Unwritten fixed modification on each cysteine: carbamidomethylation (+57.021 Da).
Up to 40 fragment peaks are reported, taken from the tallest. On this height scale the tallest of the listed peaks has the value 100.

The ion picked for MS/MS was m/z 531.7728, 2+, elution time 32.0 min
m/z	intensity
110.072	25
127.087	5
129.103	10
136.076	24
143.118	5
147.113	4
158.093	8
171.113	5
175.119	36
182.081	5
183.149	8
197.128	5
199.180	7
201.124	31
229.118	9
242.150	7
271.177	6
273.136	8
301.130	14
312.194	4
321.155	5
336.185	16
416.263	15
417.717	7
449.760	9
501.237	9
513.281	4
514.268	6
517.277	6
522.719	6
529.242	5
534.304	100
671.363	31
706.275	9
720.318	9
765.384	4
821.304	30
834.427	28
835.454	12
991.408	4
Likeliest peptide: DIYHPVYR (high, 99%)
PTMs: none
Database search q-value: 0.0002
Observed mass: 1061.531 Da
Residues the ladder does not order: D1-I2, P5-Y7
Fragment assignments: 110.072 [imm(H)] | 136.076 [imm(Y)] | 158.093 [y1-NH3] | 175.119 [y1] | 197.128 [internal-PV] | 201.124 [a2] | 229.118 [b2] | 273.136 [internal-YH-CO] | 301.130 [internal-YH] | 321.155 [y2-NH3] | 336.185 [y5++] | 417.717 [y6++] | 517.277 [y4-NH3] | 529.242 [b4] | 534.304 [y4] | 671.363 [y5] | 834.427 [y6]

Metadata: The specimen is from Moorella thermoacetica ATCC 39073. Digestion of the proteins employed trypsin. Setup: Orbitrap Fusion Lumos, HCD.